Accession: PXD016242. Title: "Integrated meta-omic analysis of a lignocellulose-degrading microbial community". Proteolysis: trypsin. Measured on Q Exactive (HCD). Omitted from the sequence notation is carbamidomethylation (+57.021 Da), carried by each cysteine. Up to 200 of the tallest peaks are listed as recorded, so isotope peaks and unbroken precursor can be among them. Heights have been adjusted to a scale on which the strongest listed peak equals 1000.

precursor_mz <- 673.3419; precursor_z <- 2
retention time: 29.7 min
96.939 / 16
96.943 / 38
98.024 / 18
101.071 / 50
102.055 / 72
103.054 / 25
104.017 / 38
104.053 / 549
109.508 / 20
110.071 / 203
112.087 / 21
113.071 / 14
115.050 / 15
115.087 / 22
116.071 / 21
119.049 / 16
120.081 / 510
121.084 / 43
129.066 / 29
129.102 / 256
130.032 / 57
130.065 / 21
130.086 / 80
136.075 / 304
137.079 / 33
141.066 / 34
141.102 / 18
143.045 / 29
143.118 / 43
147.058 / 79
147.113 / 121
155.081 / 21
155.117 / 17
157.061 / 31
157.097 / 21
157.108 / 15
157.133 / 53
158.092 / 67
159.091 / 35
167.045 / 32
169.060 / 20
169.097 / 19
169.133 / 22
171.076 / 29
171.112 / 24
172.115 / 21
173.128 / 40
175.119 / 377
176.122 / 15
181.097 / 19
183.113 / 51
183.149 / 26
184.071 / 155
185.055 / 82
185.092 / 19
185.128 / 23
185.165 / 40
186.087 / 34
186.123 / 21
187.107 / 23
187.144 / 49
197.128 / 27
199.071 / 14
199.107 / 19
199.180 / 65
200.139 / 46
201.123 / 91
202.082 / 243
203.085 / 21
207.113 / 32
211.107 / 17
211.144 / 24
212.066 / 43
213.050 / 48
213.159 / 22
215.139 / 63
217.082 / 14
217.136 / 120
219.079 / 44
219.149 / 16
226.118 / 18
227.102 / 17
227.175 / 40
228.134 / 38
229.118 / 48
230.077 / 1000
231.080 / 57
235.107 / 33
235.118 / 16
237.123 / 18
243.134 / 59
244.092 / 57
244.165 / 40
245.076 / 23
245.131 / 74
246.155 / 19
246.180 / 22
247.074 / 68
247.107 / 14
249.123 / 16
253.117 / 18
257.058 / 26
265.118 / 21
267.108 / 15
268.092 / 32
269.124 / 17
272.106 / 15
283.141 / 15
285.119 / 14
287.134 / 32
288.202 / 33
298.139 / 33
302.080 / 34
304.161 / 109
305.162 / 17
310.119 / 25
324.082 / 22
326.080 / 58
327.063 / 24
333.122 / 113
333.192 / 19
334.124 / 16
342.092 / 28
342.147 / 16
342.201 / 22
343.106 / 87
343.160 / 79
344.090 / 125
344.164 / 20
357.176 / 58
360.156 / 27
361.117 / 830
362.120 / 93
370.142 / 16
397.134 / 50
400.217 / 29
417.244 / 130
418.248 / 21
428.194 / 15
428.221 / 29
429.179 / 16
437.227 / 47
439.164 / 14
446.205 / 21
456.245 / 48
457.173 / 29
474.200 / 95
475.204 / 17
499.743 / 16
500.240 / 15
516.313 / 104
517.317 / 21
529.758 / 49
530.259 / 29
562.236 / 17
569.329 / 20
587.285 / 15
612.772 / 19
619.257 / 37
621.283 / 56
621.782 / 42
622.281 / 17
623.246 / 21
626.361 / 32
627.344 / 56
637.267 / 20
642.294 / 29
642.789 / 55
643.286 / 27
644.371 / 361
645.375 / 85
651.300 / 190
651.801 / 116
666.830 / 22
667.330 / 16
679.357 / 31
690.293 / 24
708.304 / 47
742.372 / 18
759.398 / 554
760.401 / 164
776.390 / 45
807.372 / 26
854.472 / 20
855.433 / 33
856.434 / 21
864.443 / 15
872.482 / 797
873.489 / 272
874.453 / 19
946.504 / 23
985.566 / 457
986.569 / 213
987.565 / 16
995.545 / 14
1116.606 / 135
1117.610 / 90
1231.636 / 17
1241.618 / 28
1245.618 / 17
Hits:
  NDMLLDQVIER (high)
Modified residues: none
Formula: C56H96N16O20S
Monoisotopic mass: 1344.6708 Da
Protein match: PpiC-type peptidyl-prolyl cis-trans isomerase (Cthe_0351, A3DCB0)
Residues: 86-96
Species: Acetivibrio thermocellus
Residues the ladder does not order: none
Fragment annotation: 175.119 is y1+ | 304.161 is y2+ | 417.244 is y3+ | 516.313 is y4+ | 644.371 is y5+ | 759.398 is y6+ | 872.482 is y7+ | 985.566 is y8+ | 1116.606 is y9+ | 1231.636 is y10+ | 230.077 is b2+ | 361.117 is b3+ | 474.200 is b4+ | 587.285 is b5+ | 157.108 is y1-H2O+ | 158.092 is y1-NH3+ | 287.134 is y2-NH3+ | 400.217 is y3-NH3+ | 626.361 is y5-H2O+ | 627.344 is y5-NH3+ | 742.372 is y6-NH3+ | 854.472 is y7-H2O+ | 212.066 is b2-H2O+ | 213.050 is b2-NH3+ | 343.106 is b3-H2O+ | 344.090 is b3-NH3+ | 457.173 is b4-NH3+ | 202.082 is a2+ | 333.122 is a3+ | 446.205 is a4+ | 185.165 is int(VI-CO) | 199.180 is int(LL-CO) | 200.139 is int(QV-CO) | 201.123 is int(LD-CO) | 213.159 is int(VI) | 215.139 is int(IE-CO) | 217.136 is int(ML-CO) | 219.079 is int(DM-CO) | 227.175 is int(LL) | 228.134 is int(QV) | 229.118 is int(LD) | 243.134 is int(IE) | 244.092 is int(DQ) | 245.131 is int(ML) | 247.074 is int(DM) | 342.201 is int(LLD) | 343.160 is int(DQV) | 357.176 is int(LDQ) | 360.156 is int(DML) | 456.245 is int(LDQV) | 101.071 is immonium Q | 102.055 is immonium E | 104.053 is immonium M | 112.087 is immonium R-NH3 | 176.122 is y1+ M+1 | 203.085 is a2+ M+1 | 231.080 is b2+ M+1 | 305.162 is y2+ M+1 | 334.124 is a3+ M+1 | 344.164 is int(DQV) M+1 | 362.120 is b3+ M+1 | 418.248 is y3+ M+1 | 475.204 is b4+ M+1 | 517.317 is y4+ M+1 | 645.375 is y5+ M+1 | 760.401 is y6+ M+1 | 873.489 is y7+ M+1 | 986.569 is y8+ M+1 | 987.565 is y8+ M+2 | 1117.610 is y9+ M+1